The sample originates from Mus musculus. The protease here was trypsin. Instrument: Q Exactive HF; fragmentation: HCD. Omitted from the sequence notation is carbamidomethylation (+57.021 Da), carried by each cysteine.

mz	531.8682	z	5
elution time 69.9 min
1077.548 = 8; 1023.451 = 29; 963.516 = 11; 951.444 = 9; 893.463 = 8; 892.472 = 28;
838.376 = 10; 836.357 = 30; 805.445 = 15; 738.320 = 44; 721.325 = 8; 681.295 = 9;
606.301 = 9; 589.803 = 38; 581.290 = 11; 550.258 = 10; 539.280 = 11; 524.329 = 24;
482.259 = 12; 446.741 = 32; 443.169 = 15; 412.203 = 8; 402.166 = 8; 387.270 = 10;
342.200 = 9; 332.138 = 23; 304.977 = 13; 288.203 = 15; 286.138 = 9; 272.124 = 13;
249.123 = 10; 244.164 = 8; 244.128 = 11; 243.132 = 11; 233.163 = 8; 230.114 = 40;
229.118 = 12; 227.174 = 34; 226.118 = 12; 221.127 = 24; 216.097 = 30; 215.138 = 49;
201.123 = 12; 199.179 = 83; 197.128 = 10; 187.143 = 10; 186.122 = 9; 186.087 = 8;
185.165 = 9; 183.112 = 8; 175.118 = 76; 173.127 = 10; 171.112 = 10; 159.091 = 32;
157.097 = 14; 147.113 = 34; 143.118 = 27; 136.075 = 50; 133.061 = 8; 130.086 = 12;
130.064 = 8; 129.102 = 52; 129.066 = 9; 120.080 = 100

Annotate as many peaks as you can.
y1 175.118, y2 288.203, y3 387.270, y4 524.329, y7 805.445, y8 892.472, y8^2 446.741, y9 963.516, y9^2 482.259, y10 1077.548, y10^2 539.280, y11^2 589.803, b5 550.258, b6 681.295, b7 738.320, b10 1023.451, y11-NH3^2 581.290, a2 157.097, internal-ASG 216.097, internal-DGV 272.124, internal-GLD 286.138, internal-VEI 342.200

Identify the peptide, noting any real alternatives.
SPHIDMGLDGVEIITNASGSHHVLR (99%)